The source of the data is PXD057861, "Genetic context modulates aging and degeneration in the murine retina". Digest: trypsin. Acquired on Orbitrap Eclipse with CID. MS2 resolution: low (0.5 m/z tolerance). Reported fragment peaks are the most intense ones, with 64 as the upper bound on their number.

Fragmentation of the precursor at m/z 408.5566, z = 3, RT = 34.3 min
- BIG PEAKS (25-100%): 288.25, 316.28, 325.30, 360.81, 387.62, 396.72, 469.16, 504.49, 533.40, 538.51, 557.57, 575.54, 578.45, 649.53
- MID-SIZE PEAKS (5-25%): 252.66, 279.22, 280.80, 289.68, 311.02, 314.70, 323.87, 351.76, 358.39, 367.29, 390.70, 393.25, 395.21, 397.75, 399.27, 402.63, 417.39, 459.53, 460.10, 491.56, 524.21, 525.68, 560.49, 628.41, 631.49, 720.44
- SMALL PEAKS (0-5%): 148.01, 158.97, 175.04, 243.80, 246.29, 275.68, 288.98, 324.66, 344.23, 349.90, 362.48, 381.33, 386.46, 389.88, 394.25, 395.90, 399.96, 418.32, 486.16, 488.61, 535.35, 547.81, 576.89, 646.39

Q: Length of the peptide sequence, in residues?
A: Residues: 9.

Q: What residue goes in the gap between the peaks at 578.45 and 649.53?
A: With a residue mass of 71.04, alanine (A) matches the gap of 71.08.

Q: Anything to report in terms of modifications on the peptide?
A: Yes, it carries a TMTpro tag on the N-terminus.

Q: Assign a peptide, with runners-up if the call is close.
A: [+304.2071]-GESAASEIR (prob. 99%)

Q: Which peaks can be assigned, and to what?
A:
417.39: y3 +EIR
504.49: y4 +S
252.66: y4²⁺
575.54: y5 +A
323.87: y6²⁺ +A
367.29: y7²⁺ +S
362.48: b1 +[+304.2071]-G
491.56: b2 +E
578.45: b3 +S
649.53: b4 +A
325.30: b4²⁺
360.81: b5²⁺ +A
469.16: b7²⁺ +SE
525.68: b8²⁺ +I
358.39: y7-H2O²⁺
560.49: b3-H2O
631.49: b4-H2O
316.28: b4-H2O²⁺
351.76: b5-H2O²⁺
288.25: y5²⁺ or y2
418.32: y3 isotope

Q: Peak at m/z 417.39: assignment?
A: The annotation at m/z 417.39 is y3, which stands for the last 3 residues (EIR), charge 1+.